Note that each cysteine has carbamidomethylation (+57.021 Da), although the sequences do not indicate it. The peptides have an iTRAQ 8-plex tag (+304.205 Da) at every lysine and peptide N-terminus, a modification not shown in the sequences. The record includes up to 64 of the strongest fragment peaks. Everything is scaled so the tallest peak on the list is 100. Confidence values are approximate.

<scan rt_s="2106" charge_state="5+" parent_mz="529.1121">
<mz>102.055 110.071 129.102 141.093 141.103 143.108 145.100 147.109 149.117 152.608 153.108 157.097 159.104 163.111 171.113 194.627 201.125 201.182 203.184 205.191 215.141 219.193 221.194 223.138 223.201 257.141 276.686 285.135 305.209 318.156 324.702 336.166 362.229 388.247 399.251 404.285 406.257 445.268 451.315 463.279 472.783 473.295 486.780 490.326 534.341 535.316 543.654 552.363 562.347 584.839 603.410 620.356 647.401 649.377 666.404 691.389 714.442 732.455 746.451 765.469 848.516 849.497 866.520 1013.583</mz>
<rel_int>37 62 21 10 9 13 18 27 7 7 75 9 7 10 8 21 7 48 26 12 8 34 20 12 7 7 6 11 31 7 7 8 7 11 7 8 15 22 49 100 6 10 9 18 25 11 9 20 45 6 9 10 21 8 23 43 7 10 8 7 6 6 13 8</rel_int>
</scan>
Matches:
1. TGVELGKPTHFTVNTK	high
Mods: only the fixed ones
Calculated mass: 2640.5367 Da
Intensity explained: 56%
Backbone bonds with an ion: 12 of 15
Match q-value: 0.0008
Observed mass: 2640.524 Da
Order not fixed by the main ion series: L5-K7, P8-T9
Ion assignments: 102.055: imm. E, 110.071: imm. H, 129.102: int GV-CO, 157.097: int GV, 171.113: int LG, 276.686: y2++, 285.135: int HF, 305.209: tag ion, 318.156: int PTH-H2O, 324.702: y3-H2O++, 336.166: int PTH, 406.257: b1+, 445.268: b2-H2O+, 451.315: y1+, 463.279: b2+, 490.326: int GK, 543.654: b10+++, 552.363: y2+, 562.347: b3+, 603.410: int LGK, 647.401: b7++, 649.377: y3-NH3+, 666.404: y3+, 691.389: b4+, 732.455: int ELGK, 746.451: b9++, 765.469: y4+, 848.516: y5-H2O+, 849.497: y5-NH3+, 866.520: y5+, 1013.583: y6+

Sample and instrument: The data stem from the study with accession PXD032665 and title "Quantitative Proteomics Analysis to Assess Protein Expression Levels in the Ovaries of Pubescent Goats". Organism(s): Capra hircus. Conditions of this sample: strain: Anhui white goat; material: ovary; itraq mix: prepubertal and pubertal ovaries. Peptides were produced with trypsin as the protease. Data were collected on Q Exactive HF.